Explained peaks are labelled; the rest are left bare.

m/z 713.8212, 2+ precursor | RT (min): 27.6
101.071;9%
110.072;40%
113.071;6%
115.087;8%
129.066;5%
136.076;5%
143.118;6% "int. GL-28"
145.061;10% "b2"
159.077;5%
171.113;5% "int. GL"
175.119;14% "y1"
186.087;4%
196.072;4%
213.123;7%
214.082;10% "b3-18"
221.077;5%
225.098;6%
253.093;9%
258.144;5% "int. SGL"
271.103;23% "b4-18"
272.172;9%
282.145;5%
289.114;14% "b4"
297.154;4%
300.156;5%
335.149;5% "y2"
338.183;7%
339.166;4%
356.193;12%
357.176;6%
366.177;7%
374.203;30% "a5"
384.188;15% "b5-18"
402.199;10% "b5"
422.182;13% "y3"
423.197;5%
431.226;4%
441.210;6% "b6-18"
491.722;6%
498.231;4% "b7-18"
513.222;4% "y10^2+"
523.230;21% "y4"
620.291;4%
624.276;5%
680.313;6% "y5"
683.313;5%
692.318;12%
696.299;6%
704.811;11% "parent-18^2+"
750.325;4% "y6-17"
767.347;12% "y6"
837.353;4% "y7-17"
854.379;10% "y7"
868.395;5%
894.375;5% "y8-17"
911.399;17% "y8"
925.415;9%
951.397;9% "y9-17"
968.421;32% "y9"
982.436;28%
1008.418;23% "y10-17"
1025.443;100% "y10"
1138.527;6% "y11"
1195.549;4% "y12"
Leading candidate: GSSGLGGGSSR[+0.9840]TSC[+57.0215]R
Probability correct: 90%
Theoretical neutral mass: 1425.6267 Da
Share of listed intensity explained: 62%
Cleavages seen: 13 of 14
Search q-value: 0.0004
From protein: Keratin, type I cytoskeletal 17 (KRT17, Q04695)

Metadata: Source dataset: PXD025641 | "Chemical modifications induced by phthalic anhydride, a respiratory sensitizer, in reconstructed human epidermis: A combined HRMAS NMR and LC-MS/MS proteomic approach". The origin of the sample is Homo sapiens. Sample conditions: material: reconstructed human epidermis. Proteins were proteolysed with trypsin. The measurements were made on Q Exactive HF.